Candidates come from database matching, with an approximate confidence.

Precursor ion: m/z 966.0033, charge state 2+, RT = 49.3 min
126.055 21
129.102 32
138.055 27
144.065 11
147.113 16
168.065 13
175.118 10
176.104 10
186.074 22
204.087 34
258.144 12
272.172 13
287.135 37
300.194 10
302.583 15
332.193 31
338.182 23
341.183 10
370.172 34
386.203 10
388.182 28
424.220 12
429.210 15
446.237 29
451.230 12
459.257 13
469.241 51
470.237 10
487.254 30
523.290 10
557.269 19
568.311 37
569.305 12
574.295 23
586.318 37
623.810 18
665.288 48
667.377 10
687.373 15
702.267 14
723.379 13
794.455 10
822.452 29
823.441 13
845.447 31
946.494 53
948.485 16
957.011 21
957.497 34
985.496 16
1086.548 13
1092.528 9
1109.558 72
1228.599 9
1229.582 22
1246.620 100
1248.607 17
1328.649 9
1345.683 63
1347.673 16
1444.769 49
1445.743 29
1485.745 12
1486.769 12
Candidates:
1. TGQTVVVHYTGTLQNGQK - 0.99
Modifications: none | Elemental formula: C83H135N25O28 | Monoisotopic mass: 1929.9908 Da | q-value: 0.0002 | Neutral mass: 1929.992 Da
Fragment assignments: 129.10 (y1-H2O+), 147.11 (y1+), 258.14 (y2-NH3+), 287.14 (b3+), 300.19 (internal-TVV), 332.19 (y3+), 370.17 (b4-H2O+), 386.20 (internal-GQTV), 388.18 (b4+), 429.21 (y4-NH3+), 446.24 (y4+), 459.26 (a5+), 469.24 (b5-H2O+), 487.25 (b5+), 557.27 (y5-NH3+), 568.31 (b6-H2O+), 574.30 (y5+), 586.32 (b6+), 623.81 (y11++), 667.38 (b7-H2O+), 687.37 (y6+), 794.46 (a8+), 822.45 (b8+), 845.45 (y8+), 946.49 (y9+), 957.01 (p-H2O++), 957.50 (p-NH3++), 985.50 (b9+), 1086.55 (b10+), 1092.53 (y10-NH3+), 1109.56 (y10+), 1228.60 (y11-H2O+), 1229.58 (y11-NH3+), 1246.62 (y11+), 1328.65 (y12-NH3+), 1345.68 (y12+), 1444.77 (y13+)

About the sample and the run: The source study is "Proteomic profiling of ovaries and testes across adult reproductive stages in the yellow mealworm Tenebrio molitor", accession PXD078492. Source organism: Tenebrio molitor. Sample conditions: material: ovary; time: 1 days post-eclosion. Digestion protease: trypsin. Spectra were recorded on Q Exactive HF using HCD fragmentation.